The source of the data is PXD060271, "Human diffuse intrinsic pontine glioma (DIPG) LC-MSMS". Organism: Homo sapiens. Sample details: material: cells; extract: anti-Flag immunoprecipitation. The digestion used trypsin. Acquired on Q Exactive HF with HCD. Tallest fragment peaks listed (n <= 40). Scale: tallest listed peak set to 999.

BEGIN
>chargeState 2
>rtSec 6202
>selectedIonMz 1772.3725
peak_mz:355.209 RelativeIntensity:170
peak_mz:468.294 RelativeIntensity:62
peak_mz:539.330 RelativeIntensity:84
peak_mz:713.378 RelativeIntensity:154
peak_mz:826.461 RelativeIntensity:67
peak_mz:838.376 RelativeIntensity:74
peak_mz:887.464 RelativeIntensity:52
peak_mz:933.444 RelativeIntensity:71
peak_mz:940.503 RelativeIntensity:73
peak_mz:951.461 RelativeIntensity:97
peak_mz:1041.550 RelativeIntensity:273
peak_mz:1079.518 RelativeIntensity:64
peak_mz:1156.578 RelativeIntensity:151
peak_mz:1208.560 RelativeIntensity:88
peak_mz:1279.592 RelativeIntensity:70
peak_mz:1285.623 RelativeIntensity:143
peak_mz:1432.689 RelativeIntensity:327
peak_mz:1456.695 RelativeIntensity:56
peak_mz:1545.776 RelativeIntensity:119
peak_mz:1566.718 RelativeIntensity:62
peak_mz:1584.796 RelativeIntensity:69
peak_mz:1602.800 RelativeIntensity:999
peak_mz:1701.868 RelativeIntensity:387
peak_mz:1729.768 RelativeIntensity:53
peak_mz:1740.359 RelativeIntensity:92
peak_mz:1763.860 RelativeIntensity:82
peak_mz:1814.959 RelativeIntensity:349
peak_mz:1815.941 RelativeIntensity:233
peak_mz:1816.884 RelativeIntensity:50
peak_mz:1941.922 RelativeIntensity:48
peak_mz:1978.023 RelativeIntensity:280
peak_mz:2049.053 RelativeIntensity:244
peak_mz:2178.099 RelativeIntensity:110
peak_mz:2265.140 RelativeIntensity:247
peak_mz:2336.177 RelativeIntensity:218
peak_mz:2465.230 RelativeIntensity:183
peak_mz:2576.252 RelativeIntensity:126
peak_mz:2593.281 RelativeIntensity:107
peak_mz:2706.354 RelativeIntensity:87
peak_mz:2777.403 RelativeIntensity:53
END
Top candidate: FQSSAVM(ox)ALQEASEAYLVGLFEDTNLC(pam)AIHAK [90%]
Mods: oxidation on M7 and propionamide on C27
Precursor error: +6.9 ppm
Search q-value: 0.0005
Measured neutral mass: 3542.730 Da
Order not shown by the fragments: F1-M7, H30-K32
Fragment ions:
- y(3), 355.21
- y(4), 468.29
- y(5), 539.33
- y(6), 713.38
- y(7), 826.46
- b(8), 838.38
- b(9)-CH4SO, 887.46
- b(9)-H2O, 933.44
- y(8), 940.50
- b(9), 951.46
- y(9), 1041.55
- b(10), 1079.52
- y(10), 1156.58
- b(11), 1208.56
- b(12), 1279.59
- y(11), 1285.62
- y(12), 1432.69
- y(13), 1545.78
- b(15), 1566.72
- y(14)-H2O, 1584.80
- y(14), 1602.80
- y(15), 1701.87
- b(16), 1729.77
- prec-CH4SO²⁺, 1740.36
- prec-NH3²⁺, 1763.86
- y(16), 1814.96
- b(18), 1941.92
- y(17), 1978.02
- y(18), 2049.05
- y(19), 2178.10
- y(20), 2265.14
- y(21), 2336.18
- y(22), 2465.23
- y(23)-NH3, 2576.25
- y(23), 2593.28
- y(24), 2706.35
- y(25), 2777.40